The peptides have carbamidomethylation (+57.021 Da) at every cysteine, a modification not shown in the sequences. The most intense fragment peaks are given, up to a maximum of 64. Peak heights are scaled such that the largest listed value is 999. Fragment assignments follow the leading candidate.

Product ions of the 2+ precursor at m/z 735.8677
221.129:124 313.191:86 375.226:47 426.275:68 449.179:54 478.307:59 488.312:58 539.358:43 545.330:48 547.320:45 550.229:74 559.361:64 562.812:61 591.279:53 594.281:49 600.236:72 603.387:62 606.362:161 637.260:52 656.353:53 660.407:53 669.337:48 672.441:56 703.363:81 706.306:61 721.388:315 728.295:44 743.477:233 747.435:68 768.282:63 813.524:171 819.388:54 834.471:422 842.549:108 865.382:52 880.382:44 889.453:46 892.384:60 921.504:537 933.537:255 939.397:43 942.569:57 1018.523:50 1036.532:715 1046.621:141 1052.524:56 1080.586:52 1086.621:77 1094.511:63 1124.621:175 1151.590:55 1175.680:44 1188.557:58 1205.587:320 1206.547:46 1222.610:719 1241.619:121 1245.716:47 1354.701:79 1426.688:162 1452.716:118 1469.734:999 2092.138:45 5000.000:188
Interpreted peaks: {"221.129": "a2+", "449.179": "int(FWD)", "478.307": "y4+", "550.229": "b4+", "606.362": "y5+", "637.260": "b5+", "721.388": "y6+", "834.471": "y7+", "921.504": "y8+", "1018.523": "y9-H2O+", "1036.532": "y9+", "1205.587": "y10-NH3+", "1222.610": "y10+"}
Best hit: TFWDSLDQFIAK
Conf.: 99%
Modifications: none
Elemental formula: C70H99N15O20
Precursor mass error: +1.2 ppm
Intensity explained: 42%
Order taken from the database: T1-F2, F9-K12

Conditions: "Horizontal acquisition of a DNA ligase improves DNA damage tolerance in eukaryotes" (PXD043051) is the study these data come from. The biological material was derived from Adineta vaga. Experimental condition: material: whole animal soluble protein extract. Protease: trypsin. Instrument | timsTOF Pro.